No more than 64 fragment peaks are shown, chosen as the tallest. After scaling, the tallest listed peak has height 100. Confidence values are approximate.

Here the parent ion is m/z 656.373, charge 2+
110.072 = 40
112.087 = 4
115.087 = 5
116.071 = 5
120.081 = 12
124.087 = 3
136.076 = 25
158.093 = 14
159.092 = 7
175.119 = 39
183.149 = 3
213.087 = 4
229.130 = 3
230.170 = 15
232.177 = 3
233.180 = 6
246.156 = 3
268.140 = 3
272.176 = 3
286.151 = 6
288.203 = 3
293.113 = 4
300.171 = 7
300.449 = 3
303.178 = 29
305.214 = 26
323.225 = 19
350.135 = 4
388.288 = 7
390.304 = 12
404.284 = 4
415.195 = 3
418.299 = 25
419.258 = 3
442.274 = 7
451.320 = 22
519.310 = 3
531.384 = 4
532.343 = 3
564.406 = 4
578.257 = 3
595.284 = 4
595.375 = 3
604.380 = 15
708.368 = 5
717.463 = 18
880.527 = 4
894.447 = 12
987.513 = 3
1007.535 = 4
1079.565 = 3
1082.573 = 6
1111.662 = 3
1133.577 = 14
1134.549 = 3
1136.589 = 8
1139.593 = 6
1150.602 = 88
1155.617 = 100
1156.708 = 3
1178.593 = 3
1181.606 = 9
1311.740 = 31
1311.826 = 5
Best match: [TMTpro]-LWLYEGAR
Estimated confidence: firm, 99%
Formula: C56[13C]7H95N13[15N]2O15
Theoretical neutral mass: 1310.7308 Da
Matched intensity: 39%
Bond coverage: 7 of 7
Organism: Homo sapiens
Neutral mass: 1310.731 Da
Stretches of unproven order: none
Peak assignments: 112.09 R-NH3 immonium | 136.08 Y immonium | 158.09 y1-NH3 | 159.09 W immonium | 175.12 y1 | 229.13 y2-NH3 | 246.16 y2 | 286.15 y3-NH3 | 303.18 y3 | 305.21 whole tag | 350.14 internal-YEG | 390.30 a1 | 415.20 y4-NH3 | 418.30 b1 | 578.26 y5-NH3 | 595.28 y5 | 604.38 b2 | 708.37 y6 | 717.46 b3 | 880.53 b4 | 894.45 y7 | 1311.74 prec

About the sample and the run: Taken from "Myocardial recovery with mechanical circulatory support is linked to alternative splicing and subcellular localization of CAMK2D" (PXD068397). The sample was taken from Homo sapiens. Heart tissue reduced/alkylated (TCEP, chloroacetamide), SP3 Lys-C/trypsin digestion, TiO2 then Fe-NTA phosphopeptide enrichment, TMTpro labelling, high-pH reversed-phase fractionation into 12 fractions, nanoLC C18 on Q Exactive HF-X, DDA top15 HCD. The enzyme used for digestion was trypsin. Measured on Q Exactive HF-X. Processing: isotope clusters collapsed and converted to charge 1; other peaks left as measured.